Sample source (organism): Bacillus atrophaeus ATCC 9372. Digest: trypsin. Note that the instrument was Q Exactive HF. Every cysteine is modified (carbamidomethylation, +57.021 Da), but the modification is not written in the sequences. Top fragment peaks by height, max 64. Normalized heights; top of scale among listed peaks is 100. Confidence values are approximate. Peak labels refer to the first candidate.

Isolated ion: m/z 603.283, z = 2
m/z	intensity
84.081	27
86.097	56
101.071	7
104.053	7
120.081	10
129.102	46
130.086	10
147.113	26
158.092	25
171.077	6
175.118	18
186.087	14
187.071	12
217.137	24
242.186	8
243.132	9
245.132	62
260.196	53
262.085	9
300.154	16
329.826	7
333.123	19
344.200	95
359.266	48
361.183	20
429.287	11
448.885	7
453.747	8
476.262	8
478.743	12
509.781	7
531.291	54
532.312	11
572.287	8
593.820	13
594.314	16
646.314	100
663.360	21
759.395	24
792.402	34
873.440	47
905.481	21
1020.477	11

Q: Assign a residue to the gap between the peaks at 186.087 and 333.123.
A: The two peaks differ by 147.036; this matches methionine (M) with oxidation, residue mass 147.035.

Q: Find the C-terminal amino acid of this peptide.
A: Arginine, R.

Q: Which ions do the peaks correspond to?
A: y_1 +R 175.118, y_3 +GE 361.183, y_5 +GL 531.291, y_6 +D 646.314, y_7 +I 759.395, y_8 +N 873.440, y_9 +M[Oxidation] 1020.477, b_2 +NA 186.087, b_3 +M[Oxidation] 333.123, a_2 158.092, int LGE 300.154, Imm-L/I 86.097, Imm-M 104.053

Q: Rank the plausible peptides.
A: NAM[Oxidation]NIDGLGER, probability 0.99

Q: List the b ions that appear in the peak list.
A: b2 and b3.

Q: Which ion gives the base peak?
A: m/z 646.314 is y_6: the last 6 residues (DGLGER), charge 1+.